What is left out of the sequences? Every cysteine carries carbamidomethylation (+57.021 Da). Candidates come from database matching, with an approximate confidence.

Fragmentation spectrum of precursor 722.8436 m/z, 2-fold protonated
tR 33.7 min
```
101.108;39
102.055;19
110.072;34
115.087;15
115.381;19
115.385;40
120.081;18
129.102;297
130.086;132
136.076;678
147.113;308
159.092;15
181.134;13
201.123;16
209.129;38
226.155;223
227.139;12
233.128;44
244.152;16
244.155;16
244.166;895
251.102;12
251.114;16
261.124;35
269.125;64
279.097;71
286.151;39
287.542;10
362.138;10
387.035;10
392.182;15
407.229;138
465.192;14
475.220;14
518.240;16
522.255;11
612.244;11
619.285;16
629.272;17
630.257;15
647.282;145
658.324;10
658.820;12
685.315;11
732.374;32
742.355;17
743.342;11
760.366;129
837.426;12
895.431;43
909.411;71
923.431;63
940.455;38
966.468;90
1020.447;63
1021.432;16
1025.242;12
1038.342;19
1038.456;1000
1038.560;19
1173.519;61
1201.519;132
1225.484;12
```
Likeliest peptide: ERMTELYDYPK
Estimated probability: 0.99
Explained intensity: 89%; Protein match: Prolyl endopeptidase (Prep, Q9QUR6); Neutral mass: 1443.673 Da; Stretches of unproven order: M3-T4
Ion assignments:
101.108	immonium K
102.055	a_1
129.102	y_1-H2O
130.086	y_1-NH3
136.076	immonium Y
147.113	y_1
226.155	y_2-H2O
227.139	y_2-NH3
233.128	YP-CO internal
244.166	y_2
251.102	YD-CO internal
261.124	YP internal
269.125	b_2-NH3
279.097	YD internal
286.151	b_2
362.138	MTE internal
392.182	LYD internal
407.229	y_3
475.220	MTEL internal
518.240	b_4
522.255	y_4
619.285	a_5
629.272	b_5-H2O
630.257	b_5-NH3
647.282	b_5
658.324	y_10^2+
658.820	y_10^2+ 13C
685.315	y_5
732.374	a_6
742.355	b_6-H2O
743.342	b_6-NH3
760.366	b_6
895.431	a_7
923.431	b_7
1020.447	b_8-H2O
1021.432	b_8-NH3
1038.456	b_8
1173.519	a_9
1201.519	b_9

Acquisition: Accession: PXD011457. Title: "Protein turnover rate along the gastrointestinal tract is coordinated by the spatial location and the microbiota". Source species: Mus musculus. The protease used was trypsin. Ion dissociation was performed by HCD.